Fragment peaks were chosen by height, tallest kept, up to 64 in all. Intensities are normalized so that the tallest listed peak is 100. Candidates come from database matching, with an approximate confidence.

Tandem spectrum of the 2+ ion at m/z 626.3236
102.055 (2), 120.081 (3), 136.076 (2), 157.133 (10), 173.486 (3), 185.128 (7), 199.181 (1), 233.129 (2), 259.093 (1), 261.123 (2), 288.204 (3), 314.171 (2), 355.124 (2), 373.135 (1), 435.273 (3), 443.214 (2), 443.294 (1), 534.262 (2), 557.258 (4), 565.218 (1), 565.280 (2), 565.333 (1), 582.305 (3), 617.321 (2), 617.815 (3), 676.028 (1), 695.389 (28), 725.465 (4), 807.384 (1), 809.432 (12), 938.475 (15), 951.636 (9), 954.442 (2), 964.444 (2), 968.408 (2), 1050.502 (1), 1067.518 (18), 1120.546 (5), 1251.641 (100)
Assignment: ALEENPYFRL, probability 0.99
Chemical formula: C58H86N14O17
Calculated mass: 1250.6295 Da
Error: +2.5 ppm
Matched intensity: 87%
Organism: Homo sapiens
Observed mass: 1250.633 Da
Fragment assignments: y2 +RL 288.204 | y3 +F 435.273 | y5 +PY 695.389 | y6 +N 809.432 | y7 +E 938.475 | y8 +E 1067.518 | y8++ 534.262 | b2 +AL 185.128 | b3 +E 314.171 | b4 +E 443.214 | b5 +N 557.258 | b8 +PYF 964.444 | b9 +R 1120.546 | a2 157.133 | p-H2O++ 617.321 | p-NH3++ 617.815 | p 1251.641 | int(PY-CO) 233.129 | int(EE) 259.093 | int(PY) 261.123 | int(EEN-H2O) 355.124 | int(EEN) 373.135 | Imm-E 102.055 | Imm-F 120.081 | Imm-Y 136.076

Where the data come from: The sample under study is from Homo sapiens. Sample conditions: run type: fraction series; strain: SK-N-MC expressing HLA-A*02:01; material: cells; health: Ewing sarcoma; treatment: untreated; extract: HLA class I peptides (bb7.2 immunoprecipitation); fraction: 8. Peptides analyzed as is, no protease digest. Measurements were performed with Orbitrap Fusion as the instrument.